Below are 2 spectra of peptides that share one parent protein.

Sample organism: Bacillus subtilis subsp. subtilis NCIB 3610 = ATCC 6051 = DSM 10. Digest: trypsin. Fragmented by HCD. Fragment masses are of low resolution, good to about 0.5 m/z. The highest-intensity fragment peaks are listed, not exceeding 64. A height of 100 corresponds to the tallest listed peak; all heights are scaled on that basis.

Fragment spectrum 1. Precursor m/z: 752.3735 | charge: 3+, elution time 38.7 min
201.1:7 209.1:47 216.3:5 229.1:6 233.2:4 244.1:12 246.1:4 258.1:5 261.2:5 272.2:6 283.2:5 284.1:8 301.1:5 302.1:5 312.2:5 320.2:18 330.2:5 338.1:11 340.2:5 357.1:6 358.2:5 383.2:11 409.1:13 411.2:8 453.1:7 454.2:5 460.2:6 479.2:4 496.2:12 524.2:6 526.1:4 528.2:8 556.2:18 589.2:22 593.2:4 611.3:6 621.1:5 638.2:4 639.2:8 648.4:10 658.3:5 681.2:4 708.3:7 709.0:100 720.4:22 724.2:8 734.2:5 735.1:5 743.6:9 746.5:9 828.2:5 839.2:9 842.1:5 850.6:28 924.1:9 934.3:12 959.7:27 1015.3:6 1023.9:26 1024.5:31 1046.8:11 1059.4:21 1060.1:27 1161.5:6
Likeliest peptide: HAEAFPADVRDSAAIDEITAR (prob. 99%)
Peak assignments: 246.1 is y2 | 460.2 is y4 | 589.2 is y5 | 1161.5 is y11 | 709.0 is y13++ | 850.6 is y16++ | 924.1 is y17++ | 959.7 is y18++ | 1023.9 is y19++ | 1059.4 is y20++ | 209.1 is b2 | 338.1 is b3 | 409.1 is b4 | 556.2 is b5 | 724.2 is b7 | 839.2 is b8 | 229.1 is y2-NH3 | 330.2 is y3-NH3 | 320.2 is b3-H2O | 746.5 is prec-H2O+++

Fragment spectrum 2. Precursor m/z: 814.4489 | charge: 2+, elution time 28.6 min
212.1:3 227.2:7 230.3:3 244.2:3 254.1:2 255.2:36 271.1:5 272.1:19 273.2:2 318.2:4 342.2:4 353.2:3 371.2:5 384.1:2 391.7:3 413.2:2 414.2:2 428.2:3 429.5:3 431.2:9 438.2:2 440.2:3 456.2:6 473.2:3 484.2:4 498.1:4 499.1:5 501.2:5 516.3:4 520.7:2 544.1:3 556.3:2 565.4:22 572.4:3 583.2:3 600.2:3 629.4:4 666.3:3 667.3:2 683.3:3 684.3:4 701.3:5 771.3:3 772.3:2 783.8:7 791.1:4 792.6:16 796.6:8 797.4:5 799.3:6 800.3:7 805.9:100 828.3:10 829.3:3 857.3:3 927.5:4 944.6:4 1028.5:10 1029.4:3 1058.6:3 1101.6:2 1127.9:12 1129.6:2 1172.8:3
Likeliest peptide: RSGSIVTVGSNAAGVPR (prob. 99%)
Peak assignments: 272.1 is y2 | 428.2 is y4 | 499.1 is y5 | 771.3 is y8 | 828.3 is y9 | 1028.5 is y11 | 1127.9 is y12 | 244.2 is b2 | 501.2 is b5 | 600.2 is b6 | 701.3 is b7 | 800.3 is b8 | 944.6 is b10 | 1058.6 is b11 | 1129.6 is b12 | 565.4 is b12++ | 254.1 is y2-H2O | 255.2 is y2-NH3 | 353.2 is y3-H2O | 666.3 is y7-H2O | 484.2 is b5-NH3 | 583.2 is b6-NH3 | 683.3 is b7-H2O | 473.2 is a5 | 572.4 is a6 | 829.3 is y9 iso1 | 1029.4 is y11 iso1

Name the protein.
2,3-dihydro-2,3-dihydroxybenzoate dehydrogenase (dhbA, P39071).

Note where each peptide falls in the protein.
HAEAFPADVRDSAAIDEITAR (58-78), RSGSIVTVGSNAAGVPR (135-151).

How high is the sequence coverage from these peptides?
38 of 261 amino acid residues (15%).